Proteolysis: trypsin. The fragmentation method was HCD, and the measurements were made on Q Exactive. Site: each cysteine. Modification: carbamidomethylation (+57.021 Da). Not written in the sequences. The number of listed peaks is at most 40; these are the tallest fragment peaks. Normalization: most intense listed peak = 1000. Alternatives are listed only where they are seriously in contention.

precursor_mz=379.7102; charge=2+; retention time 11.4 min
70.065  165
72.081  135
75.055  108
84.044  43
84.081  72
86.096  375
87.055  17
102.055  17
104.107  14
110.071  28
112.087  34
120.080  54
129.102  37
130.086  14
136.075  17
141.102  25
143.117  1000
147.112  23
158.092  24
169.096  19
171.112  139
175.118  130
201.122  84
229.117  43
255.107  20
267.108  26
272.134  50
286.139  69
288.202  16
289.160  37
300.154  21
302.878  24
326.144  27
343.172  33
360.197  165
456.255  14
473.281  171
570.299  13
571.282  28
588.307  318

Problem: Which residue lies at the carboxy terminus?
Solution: That is arginine (R).

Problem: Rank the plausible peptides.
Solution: GIDLANR
Conf.: 0.99

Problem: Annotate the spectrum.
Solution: 175.118 -> y1, 289.160 -> y2, 360.197 -> y3, 473.281 -> y4, 588.307 -> y5, 171.112 -> b2, 286.139 -> b3, 158.092 -> y1-NH3, 272.134 -> y2-NH3, 343.172 -> y3-NH3, 456.255 -> y4-NH3, 570.299 -> y5-H2O, 571.282 -> y5-NH3, 143.117 -> a2, 201.122 -> int ID-CO, 229.117 -> int ID, 300.154 -> int DLA, 86.096 -> imm. L/I, 87.055 -> imm. N, 112.087 -> imm. R-NH3

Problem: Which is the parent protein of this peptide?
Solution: Titin (Ttn, A2ASS6), residues 31273 to 31279.

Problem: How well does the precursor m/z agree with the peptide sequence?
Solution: Calculated m/z 379.7114 implies an error of -3.2 ppm.

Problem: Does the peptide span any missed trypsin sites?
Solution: There are none.

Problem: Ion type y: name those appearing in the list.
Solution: y1, y2, y3, y4 and y5.